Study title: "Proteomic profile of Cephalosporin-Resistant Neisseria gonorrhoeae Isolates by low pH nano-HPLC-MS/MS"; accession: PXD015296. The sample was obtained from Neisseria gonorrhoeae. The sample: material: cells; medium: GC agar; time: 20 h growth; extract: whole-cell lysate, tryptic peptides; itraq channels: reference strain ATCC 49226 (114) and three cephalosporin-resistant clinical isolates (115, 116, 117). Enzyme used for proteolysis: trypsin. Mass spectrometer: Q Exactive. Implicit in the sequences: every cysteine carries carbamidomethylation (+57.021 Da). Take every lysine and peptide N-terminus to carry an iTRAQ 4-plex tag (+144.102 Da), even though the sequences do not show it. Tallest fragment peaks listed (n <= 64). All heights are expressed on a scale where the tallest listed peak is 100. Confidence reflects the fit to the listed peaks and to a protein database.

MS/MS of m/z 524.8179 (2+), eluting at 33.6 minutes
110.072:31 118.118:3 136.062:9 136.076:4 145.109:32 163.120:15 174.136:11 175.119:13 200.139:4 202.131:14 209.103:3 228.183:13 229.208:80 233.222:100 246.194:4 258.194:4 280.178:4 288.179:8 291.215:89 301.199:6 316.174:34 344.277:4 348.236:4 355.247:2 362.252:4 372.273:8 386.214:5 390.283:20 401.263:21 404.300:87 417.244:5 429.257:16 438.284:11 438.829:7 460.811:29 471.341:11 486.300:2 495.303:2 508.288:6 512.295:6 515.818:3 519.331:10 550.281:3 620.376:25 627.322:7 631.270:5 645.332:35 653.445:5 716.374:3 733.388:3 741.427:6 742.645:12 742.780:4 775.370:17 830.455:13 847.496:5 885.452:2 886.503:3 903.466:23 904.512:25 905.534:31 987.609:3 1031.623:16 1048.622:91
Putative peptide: GNITDIK
Match probability: 0.99
Mods: only the fixed ones
Calculated monoisotopic mass: 1047.6168 Da
Error: +4.2 ppm
Bonds covered: 6 of 6
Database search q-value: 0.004
From protein: Type IV pilus biogenesis and competence protein PilQ (pilQ, P35819)
Position in protein: 25-31
Organism: Neisseria gonorrhoeae
Peak identities: tag ion (145.11), a1 (174.14), b1 (202.13), a2 (288.18), y1 (291.22), b2 (316.17), a3 (401.26), y2 (404.30), b3 (429.26), b4-H2O (512.30), y3 (519.33), y4 (620.38), b5-H2O (627.32), b5 (645.33), y6 (847.50), prec (1048.62)